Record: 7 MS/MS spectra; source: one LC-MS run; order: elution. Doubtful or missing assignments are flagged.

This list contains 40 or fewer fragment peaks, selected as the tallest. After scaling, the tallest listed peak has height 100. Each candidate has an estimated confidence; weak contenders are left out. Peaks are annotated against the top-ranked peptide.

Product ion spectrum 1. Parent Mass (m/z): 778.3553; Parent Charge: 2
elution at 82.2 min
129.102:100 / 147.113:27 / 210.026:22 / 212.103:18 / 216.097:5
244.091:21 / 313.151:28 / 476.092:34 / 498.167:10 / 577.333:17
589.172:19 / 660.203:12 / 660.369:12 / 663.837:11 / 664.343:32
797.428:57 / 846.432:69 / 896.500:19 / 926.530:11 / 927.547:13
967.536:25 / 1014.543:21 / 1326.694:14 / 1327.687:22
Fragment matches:
ion	m/z
y1-18	129.102
y1	147.113
b4	476.092
b5	589.172
b6	660.203
y6	660.369
y7	797.428
y8	896.500
y9	967.536
Best hit: C(+39.99)DGC(+57.02)IAVHSQQAVK
Conf.: low
Alternatives: none close

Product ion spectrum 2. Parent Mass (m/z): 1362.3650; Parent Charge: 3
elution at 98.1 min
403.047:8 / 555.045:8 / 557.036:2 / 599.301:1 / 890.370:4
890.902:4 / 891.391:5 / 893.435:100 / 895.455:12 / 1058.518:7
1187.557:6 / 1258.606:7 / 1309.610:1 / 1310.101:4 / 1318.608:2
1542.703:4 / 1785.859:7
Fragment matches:
ion	m/z
b17^2	893.435
b17	1785.859
Best hit: VDSFLTHSAEGNRKVSGHLN(+0.98)DILLAQDYQDLTGQVIK selected as M+2
Conf.: very low
Alternatives: VDSFLTHSAEGN(+0.98)RKVSGHLNDILLAQDYQDLTGQVIK selected as M+2 (very low)

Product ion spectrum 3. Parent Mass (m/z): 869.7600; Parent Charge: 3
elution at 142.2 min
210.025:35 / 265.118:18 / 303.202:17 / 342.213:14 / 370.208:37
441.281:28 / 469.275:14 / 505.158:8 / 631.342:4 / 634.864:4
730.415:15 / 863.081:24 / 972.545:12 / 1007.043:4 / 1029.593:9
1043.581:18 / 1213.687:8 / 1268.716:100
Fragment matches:
ion	m/z
a2	265.118
y3	303.202
int(NKV)	342.213
int(QAVA)	370.208
int(NKVV)	441.281
b4-18	505.158
y6	631.342
y7	730.415
precursor-18^3	863.081
y9	972.545
y10	1043.581
y12	1213.687
Best hit: EYDDAC(+57.02)DPKQAVAVANKVVNDGVK selected as M+2
Conf.: high
Alternatives: none close

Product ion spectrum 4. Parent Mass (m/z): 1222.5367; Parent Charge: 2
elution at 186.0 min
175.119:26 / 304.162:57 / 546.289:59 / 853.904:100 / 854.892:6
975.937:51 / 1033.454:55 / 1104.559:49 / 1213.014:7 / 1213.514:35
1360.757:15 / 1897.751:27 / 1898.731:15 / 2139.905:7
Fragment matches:
ion	m/z
y1	175.119
y2	304.162
y4	546.289
y14^2	853.904
y16^2	975.937
y17^2	1033.454
y9	1104.559
precursor-17^2	1213.514
b18	2139.905
Best hit: YVDDEDEQMVDSLRSDLEER selected as M+1
Conf.: high
Alternatives: none close

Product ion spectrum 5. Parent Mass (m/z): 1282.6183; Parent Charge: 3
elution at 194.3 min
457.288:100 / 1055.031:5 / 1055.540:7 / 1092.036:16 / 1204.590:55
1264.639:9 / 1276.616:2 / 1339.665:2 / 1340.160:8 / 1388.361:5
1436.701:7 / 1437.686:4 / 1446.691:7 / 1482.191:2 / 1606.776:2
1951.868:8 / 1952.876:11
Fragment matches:
ion	m/z
y4	457.288
y19^2	1092.036
y21^2	1204.590
y24^2	1339.665
y24^2+i	1340.160
b14	1436.701
y26-17^2	1437.686
Best hit: LGNEGYTFANVNGVPQPNDQDHTVDIMFVVDPGKR selected as M+2
Conf.: low
Alternatives: LGNEGYTFANVN(+0.98)GVPQPNDQDHTVDIMFVVDPGKR selected as M+1 (very low)
The 1 Da shift has two readings: isotope or deamidation.

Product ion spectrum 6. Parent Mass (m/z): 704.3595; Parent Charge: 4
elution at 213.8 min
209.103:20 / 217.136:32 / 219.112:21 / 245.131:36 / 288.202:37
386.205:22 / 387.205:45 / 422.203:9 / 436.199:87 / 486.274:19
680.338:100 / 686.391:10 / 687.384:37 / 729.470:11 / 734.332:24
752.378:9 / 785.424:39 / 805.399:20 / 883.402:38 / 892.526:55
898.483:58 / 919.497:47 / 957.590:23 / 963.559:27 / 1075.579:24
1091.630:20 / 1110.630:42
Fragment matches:
ion	m/z
b2	209.103
b8^2	436.199
b7	734.332
y13^2	785.424
y15^2	898.483
y7	919.497
y9	1075.579
Best hit: HAGPWGQHFPEPLFHGVFQLVEQR selected as M+1
Conf.: high
Alternatives: none close

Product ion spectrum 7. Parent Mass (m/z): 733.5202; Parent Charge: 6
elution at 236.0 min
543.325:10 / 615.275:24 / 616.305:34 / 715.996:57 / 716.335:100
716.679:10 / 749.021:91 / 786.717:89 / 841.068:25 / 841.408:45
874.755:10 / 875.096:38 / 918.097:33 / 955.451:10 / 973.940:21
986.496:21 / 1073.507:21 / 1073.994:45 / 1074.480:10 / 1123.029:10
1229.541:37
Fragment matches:
ion	m/z
y5	543.325
b6	616.305
y19^3	715.996
y19^3+i	716.335
y20^3	749.021
y21^3	786.717
y22^3	841.068
y22^3+i	841.408
y23^3	874.755
y23^3+i	875.096
y17^2	973.940
b10	986.496
y19^2	1073.507
y20^2	1123.029
Best hit: SLGMQVIAEGVETAEQETYIVAQGC(+57.02)HEGQGYHYSKPLSAR selected as M+2
Conf.: low
Alternatives: SLGMQVIAEGVETAEQESYIIAQGC(+57.02)HEGQGYHYSKPLSAR selected as M+2 (very low)
More than one peptide fits the precursor and some of the fragments.

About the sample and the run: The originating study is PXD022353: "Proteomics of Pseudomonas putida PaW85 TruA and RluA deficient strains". The sample analysed here came from Pseudomonas putida KT2440. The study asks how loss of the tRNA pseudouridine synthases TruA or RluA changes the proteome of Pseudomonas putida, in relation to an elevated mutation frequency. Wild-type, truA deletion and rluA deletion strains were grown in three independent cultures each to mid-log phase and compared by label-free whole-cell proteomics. Recorded for this sample: strain: PaW85 (KT2440 isogenic); material: whole cells; genotype: truA deletion; medium: M9 glucose + casamino acids; time: mid-log phase. Protease: trypsin. What were the spectra measured on? LTQ Orbitrap XL.